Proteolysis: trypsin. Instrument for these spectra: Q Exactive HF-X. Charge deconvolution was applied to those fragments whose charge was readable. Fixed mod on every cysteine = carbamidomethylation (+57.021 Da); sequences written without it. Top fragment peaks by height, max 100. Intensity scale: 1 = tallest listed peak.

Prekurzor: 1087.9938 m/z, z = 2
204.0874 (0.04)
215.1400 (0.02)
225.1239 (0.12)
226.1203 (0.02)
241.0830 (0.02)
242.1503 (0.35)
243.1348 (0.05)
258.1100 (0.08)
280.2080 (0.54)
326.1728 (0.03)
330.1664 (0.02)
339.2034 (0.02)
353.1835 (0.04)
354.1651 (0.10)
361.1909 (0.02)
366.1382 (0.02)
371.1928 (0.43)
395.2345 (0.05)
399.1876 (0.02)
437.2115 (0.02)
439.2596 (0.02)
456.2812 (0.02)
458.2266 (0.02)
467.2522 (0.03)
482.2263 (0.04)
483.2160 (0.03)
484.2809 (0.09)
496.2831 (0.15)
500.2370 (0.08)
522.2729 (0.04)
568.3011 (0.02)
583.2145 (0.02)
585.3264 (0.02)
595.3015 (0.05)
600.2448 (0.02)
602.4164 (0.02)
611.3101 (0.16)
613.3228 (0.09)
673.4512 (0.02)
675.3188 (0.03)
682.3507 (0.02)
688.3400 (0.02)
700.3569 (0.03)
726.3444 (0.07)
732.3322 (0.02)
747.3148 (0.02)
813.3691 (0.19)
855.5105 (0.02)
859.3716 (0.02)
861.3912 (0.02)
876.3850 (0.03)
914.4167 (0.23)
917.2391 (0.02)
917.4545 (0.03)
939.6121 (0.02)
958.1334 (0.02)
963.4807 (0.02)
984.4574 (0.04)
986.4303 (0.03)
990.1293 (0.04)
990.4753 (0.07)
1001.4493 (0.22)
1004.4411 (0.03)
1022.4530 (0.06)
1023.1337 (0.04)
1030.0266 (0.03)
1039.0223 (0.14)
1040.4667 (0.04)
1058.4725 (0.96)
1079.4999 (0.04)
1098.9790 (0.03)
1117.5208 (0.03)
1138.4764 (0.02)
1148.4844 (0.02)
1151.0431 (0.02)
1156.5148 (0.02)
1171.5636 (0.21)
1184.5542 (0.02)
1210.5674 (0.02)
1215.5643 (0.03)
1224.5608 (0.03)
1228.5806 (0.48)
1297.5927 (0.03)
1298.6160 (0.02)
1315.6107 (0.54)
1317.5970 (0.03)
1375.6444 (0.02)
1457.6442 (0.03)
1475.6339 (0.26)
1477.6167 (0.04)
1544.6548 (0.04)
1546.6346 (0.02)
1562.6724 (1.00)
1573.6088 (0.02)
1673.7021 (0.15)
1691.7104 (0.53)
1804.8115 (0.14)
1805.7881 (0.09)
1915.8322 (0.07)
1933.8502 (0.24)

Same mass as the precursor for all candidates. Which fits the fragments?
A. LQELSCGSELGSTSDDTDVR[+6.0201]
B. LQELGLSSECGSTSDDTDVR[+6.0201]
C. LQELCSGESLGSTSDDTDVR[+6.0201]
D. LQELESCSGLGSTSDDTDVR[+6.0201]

LQELESCSGLGSTSDDTDVR[+6.0201] (D). b and y ions that find a matching peak: 18 for A, 16 for B, 18 for C and 24 for D.

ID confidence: 0.99
Matched peaks: 215.1400 is internal-EL-28; 225.1239 is b2-17; 242.1503 is b2; 243.1348 is internal-EL; 258.1100 is internal-QE; 280.2080 is y2; 330.1664 is internal-LES; 353.1835 is b3-18; 354.1651 is b3-17; 371.1928 is b3; 395.2345 is y3; 456.2812 is a4; 467.2522 is b4-17; 484.2809 is b4; 496.2831 is y4; 500.2370 is internal-QELE; 585.3264 is a5; 611.3101 is y5; 613.3228 is b5; 700.3569 is b6; 726.3444 is y6; 813.3691 is y7; 914.4167 is y8; 986.4303 is b9-18; 1001.4493 is y9; 1004.4411 is b9; 1022.4530 is y19-18^2+; 1040.4667 is y10-18; 1058.4725 is y10; 1117.5208 is b10; 1171.5636 is y11; 1210.5674 is y12-18; 1228.5806 is y12; 1297.5927 is y13-18; 1315.6107 is y13; 1475.6339 is y14; 1544.6548 is y15-18; 1562.6724 is y15; 1673.7021 is y16-18; 1691.7104 is y16; 1804.8115 is y17; 1915.8322 is y18-18; 1933.8502 is y18